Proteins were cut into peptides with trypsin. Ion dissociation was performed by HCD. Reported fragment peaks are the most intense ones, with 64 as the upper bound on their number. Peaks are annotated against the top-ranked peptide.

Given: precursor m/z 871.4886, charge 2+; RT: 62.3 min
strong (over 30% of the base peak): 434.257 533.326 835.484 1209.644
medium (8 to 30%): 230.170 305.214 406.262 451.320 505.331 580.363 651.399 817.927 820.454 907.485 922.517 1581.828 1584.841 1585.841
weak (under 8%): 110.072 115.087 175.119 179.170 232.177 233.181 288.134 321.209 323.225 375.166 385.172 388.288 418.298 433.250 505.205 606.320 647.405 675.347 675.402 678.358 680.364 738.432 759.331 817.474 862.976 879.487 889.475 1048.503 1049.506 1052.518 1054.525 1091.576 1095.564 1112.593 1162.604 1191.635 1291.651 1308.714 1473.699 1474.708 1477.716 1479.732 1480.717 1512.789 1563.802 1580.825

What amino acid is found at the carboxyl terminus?
Lysine, written K.

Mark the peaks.
451.320 (y1 +K[TMTpro]), 580.363 (y2 +E), 651.399 (y3 +A), 738.432 (y4 +S), 835.484 (y5 +P), 922.517 (y6 +S), 1112.593 (y7 +W[Trp->Kynurenin]), 1209.644 (y8 +P), 1308.714 (y9 +V), 434.257 (b1 +[TMTpro]-E), 533.326 (b2 +V), 820.454 (b4 +PW[Trp->Kynurenin]), 907.485 (b5 +S), 1091.576 (b7 +PS), 1162.604 (b8 +A), 1291.651 (b9 +E), 817.474 (y5-H2O), 1095.564 (y7-NH3), 1191.635 (y8-H2O), 889.475 (b5-H2O), 406.262 (a1), 505.331 (a2), 879.487 (a5), 862.976 (precursor-NH3²⁺), 288.134 (int. PW[Trp->Kynurenin]), 375.166 (int. PW[Trp->Kynurenin]S), 385.172 (int. PSAE), 305.214 (whole tag)

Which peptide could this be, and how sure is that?
* [TMTpro]-EVPW[Trp->Kynurenin]SPSAEK[TMTpro] (90%)

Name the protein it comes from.
Protein PRRC2B (PRRC2B, Q5JSZ5, Homo sapiens), residues 552 to 561.

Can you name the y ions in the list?
y1, y2, y3, y4, y5, y6, y7, y8 and y9.